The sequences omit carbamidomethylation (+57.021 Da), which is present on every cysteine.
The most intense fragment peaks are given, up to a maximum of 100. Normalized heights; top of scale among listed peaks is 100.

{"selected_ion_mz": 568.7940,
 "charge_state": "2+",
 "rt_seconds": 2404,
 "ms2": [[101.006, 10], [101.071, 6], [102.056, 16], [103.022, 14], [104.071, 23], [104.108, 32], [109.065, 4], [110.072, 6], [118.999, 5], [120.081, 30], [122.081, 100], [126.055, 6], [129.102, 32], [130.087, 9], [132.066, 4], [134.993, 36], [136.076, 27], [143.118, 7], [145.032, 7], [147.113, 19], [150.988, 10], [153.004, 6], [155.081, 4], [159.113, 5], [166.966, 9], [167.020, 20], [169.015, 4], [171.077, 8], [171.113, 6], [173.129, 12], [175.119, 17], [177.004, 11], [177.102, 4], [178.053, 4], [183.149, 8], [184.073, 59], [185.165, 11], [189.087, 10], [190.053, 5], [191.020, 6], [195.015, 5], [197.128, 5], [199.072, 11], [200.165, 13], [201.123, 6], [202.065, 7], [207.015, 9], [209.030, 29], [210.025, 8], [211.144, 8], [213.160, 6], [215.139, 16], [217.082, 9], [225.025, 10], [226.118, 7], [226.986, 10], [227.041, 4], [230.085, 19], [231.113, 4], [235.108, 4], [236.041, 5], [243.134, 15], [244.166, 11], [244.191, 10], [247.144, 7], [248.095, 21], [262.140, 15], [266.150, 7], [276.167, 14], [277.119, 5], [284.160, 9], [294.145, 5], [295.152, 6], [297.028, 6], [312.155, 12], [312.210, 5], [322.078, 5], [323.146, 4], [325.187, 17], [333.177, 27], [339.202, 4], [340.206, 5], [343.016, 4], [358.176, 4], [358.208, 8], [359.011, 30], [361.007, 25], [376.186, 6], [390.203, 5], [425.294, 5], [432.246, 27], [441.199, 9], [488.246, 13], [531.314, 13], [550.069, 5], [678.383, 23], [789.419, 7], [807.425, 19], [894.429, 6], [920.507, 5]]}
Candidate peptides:
#1 ESIEFVVADK | 0.99
Modified residues: none
Precursor error: -2.3 ppm
Intensity explained: 25%
Cleavages seen: 8 of 9
Peak labels:
y1-H2O: 129.102
imm. F: 120.081
y3: 333.177
y4: 432.246
y6: 678.383
y7: 807.425
y1: 147.113
a1: 102.056
y2: 262.140
y5: 531.314
b3-H2O: 312.155
b2-H2O: 199.072
a2: 189.087
b4-H2O: 441.199
b2: 217.082
y1-NH3: 130.087
y7-H2O: 789.419
int EFV: 376.186
y8: 920.507
int IEF: 390.203
int EFV-H2O: 358.176

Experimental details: This sample is of Macrostomum lignano origin. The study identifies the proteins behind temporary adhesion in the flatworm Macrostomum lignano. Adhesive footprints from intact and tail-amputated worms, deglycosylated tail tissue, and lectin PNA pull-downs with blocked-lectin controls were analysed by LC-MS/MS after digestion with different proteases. The sample: strain: DV1. The proteins were cleaved with trypsin. Recorded with HCD fragmentation (instrument: Q Exactive).